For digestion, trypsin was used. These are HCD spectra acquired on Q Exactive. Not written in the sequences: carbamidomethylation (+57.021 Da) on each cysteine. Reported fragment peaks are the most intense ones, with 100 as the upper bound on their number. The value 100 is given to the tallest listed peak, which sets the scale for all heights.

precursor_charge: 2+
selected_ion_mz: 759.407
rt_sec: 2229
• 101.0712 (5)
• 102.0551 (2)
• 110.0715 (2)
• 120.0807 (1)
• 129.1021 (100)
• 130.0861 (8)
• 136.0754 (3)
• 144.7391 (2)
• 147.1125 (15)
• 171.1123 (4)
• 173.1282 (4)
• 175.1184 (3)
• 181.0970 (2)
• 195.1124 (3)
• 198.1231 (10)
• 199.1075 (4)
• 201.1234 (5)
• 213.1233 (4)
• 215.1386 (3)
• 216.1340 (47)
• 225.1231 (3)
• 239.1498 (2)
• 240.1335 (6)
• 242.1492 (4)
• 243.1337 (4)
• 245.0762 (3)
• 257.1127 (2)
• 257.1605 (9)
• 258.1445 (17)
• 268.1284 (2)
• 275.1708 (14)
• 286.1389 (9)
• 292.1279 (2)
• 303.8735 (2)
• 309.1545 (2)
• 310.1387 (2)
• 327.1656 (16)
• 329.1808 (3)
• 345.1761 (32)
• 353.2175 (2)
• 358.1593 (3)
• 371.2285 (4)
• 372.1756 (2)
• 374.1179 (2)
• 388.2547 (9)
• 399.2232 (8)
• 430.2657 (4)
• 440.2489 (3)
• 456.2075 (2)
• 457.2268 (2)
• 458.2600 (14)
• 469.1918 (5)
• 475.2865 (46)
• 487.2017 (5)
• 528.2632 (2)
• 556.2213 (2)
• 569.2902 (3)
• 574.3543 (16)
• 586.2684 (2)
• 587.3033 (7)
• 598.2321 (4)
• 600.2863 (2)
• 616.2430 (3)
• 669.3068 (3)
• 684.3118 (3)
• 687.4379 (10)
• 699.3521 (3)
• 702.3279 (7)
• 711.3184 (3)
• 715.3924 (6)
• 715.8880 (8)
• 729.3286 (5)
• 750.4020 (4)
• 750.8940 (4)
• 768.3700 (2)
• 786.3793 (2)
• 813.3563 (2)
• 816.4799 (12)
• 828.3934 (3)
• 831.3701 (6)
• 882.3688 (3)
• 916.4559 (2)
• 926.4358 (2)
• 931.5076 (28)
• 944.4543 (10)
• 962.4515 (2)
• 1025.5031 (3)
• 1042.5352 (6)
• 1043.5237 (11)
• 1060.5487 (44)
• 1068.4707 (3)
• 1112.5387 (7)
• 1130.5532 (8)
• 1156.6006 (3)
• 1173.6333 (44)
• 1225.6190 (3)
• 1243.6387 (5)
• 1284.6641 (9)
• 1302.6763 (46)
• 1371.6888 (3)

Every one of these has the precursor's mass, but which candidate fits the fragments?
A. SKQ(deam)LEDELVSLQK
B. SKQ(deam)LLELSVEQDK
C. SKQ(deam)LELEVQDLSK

A; SKQ(deam)LEDELVSLQK. Count of matched b and y ions: 23 for A, 9 for B and 12 for C.

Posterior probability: 0.99
Fragment annotation:
y1-18: 129.1021
b2: 216.1340
y4: 475.2865
y11: 1302.6763
y10: 1173.6333
y9: 1060.5487
b3: 345.1761
y8: 931.5076
y2-17: 258.1445
y5: 574.3543
b3-18: 327.1656
y1: 147.1125
b4: 458.2600
y2: 275.1708
y7: 816.4799
b9: 1043.5237
b2-18: 198.1231
y6: 687.4379
b8: 944.4543
y3: 388.2547
y11-18: 1284.6641
y2-18: 257.1605
y1-17: 130.0861
y12^2+: 715.8880
b10: 1130.5532
b6: 702.3279
b5: 587.3033
b10-18: 1112.5387
b7: 831.3701
y9-18: 1042.5352
b11: 1243.6387
internal-SL: 201.1234
immonium Q: 101.0712
internal-Q(deam)LED: 487.2017
precursor-17^2+: 750.8940
internal-Q(deam)L: 243.1337
internal-SL-28: 173.1282
precursor-18^2+: 750.4020
b2-17: 199.1075
internal-LQ: 242.1492
a4: 430.2657
y3-17: 371.2285
internal-LED: 358.1593
b4-18: 440.2489
internal-ED: 245.0762
internal-Q(deam)L-28: 215.1386
b9-18: 1025.5031
b5-18: 569.2902
b11-18: 1225.6190
y10-17: 1156.6006
internal-SLQ: 329.1808
b12: 1371.6888
b6-18: 684.3118
a8: 916.4559
b8-18: 926.4358
b7-18: 813.3563
immonium E: 102.0551
internal-EDE: 374.1179
internal-DELV: 457.2268
internal-Q(deam)LE: 372.1756